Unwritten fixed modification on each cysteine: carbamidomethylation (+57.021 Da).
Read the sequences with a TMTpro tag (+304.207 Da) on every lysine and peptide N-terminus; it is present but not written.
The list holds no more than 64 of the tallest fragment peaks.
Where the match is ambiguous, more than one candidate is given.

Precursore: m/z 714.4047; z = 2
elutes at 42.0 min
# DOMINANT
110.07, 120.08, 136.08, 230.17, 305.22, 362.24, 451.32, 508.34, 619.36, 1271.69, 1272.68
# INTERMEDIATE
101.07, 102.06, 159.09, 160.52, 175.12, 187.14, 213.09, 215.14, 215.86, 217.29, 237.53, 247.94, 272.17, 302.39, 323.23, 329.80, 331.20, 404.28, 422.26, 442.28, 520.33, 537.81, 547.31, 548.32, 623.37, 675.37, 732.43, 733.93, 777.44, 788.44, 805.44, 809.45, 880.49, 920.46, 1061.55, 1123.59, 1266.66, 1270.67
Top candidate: GWAWDGK (0.99)
PTMs: only the fixed ones
Molecular formula: C55[13C]14H100N12[15N]4O16
Calculated monoisotopic mass: 1426.7854 Da
Explained intensity: 36%
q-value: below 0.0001
Precursor neutral mass: 1426.795 Da
Order not fixed by the main ion series: none
Peak labels: 159.09 (immonium W); 305.22 (tag ion); 362.24 (b1+); 451.32 (y1+); 508.34 (y2+); 520.33 (a2+); 548.32 (b2+); 619.36 (b3+); 623.37 (y3+); 777.44 (a4+); 805.44 (b4+); 809.45 (y4+); 880.49 (y5+); 920.46 (b5+)

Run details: The sample was prepared from Mus musculus. Sample conditions: material: medial prefrontal cortex. Enzyme: trypsin. MS/MS acquired on Orbitrap Fusion Lumos.